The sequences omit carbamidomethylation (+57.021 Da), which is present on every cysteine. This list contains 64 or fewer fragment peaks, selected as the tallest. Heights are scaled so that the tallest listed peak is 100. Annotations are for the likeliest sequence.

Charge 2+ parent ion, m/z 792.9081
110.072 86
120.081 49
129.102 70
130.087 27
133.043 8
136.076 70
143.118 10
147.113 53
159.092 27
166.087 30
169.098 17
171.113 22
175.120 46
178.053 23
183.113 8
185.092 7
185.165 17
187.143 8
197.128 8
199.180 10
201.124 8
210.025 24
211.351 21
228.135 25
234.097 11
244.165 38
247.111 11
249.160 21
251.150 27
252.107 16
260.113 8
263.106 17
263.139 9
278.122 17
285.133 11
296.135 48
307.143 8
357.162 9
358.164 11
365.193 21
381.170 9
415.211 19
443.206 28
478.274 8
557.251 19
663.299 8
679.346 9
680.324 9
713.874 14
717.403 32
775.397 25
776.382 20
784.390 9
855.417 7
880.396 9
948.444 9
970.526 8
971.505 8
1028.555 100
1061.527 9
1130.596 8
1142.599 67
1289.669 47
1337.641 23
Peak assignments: 110.072 is Imm-H, 120.081 is Imm-F, 133.043 is Imm-C(cam), 175.120 is y1, 278.122 is b3-H2O, 296.135 is b3, 415.211 is a4, 443.206 is b4, 557.251 is b5, 713.874 is y12(2+), 717.403 is y6, 784.390 is precursor-NH3(2+), 1028.555 is y9, 1142.599 is y10, 1289.669 is y11
Call: GTHFNPVDLVCAVR
Confidence in the match: 0.90
Modifications: only the fixed ones | Monoisotopic mass: 1583.7878 Da | Intensity explained: 40% | Backbone bonds with an ion: 6 of 13 | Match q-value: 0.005

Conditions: Recorded for this sample: organism: human gut metagenome; material: feces; clinical group: healthy; extract: protein fraction from sequential DNA/RNA/protein extraction, in-gel tryptic digest. The proteins underwent trypsin digestion. Acquired on Q Exactive HF.